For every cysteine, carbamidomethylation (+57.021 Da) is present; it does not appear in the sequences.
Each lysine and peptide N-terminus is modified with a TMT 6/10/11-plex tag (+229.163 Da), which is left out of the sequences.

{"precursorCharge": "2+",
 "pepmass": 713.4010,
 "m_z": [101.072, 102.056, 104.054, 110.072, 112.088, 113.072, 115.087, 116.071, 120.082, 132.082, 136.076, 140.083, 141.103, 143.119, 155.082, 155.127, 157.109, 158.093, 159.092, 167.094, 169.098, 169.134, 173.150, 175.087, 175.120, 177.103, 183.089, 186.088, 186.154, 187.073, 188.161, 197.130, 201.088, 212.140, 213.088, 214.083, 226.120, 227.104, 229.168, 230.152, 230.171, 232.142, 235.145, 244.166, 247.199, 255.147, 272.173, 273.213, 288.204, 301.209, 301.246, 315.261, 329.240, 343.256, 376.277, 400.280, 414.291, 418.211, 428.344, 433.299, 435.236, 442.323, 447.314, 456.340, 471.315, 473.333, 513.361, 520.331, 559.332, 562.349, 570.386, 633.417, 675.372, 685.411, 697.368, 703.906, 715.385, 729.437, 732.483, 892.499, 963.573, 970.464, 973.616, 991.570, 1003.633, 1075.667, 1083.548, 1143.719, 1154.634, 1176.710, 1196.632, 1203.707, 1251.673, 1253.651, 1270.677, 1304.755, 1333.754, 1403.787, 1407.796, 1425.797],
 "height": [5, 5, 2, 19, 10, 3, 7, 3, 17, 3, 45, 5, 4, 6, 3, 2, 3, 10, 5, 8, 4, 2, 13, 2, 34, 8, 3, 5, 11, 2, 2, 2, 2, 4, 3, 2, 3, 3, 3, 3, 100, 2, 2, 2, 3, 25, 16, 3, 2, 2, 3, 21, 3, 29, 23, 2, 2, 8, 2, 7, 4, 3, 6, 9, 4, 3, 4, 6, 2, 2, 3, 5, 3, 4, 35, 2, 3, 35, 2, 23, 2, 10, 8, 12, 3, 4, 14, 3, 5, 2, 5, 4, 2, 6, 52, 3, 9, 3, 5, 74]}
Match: LLGTDYVYPR
Assignment confidence: 0.99
Molecular formula: C64[13C]4H105N14[15N]O18
Calculated mass: 1424.7867 Da
Precursor error: +0.6 ppm
Intensity explained: 58%
Bond coverage: 8 of 9
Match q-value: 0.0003
Termini: one end was not made by the enzyme
Residues whose order the peaks leave open: T4-D5
Identified fragments: 112.088 imm(R-NH3), 136.076 imm(Y), 157.109 y1-H2O, 158.093 y1-NH3, 175.120 y1, 230.171 cleaved tag, 255.147 y2-NH3, 272.173 y2, 315.261 a1, 343.256 b1, 418.211 y3-NH3, 428.344 a2, 435.236 y3, 456.340 b2, 513.361 b3, 697.368 y5, 729.437 b5, 892.499 b6, 963.573 a7, 970.464 y8, 991.570 b7, 1083.548 y9, 1154.634 b8, 1251.673 b9, 1425.797 precursor

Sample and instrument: Taxon: Cupriavidus necator H16. Experimental condition: strain: H16; material: cells. The digesting enzyme was trypsin. Recorded on Q Exactive. Fragments with a clear isotope pattern were recalculated as singly charged ions.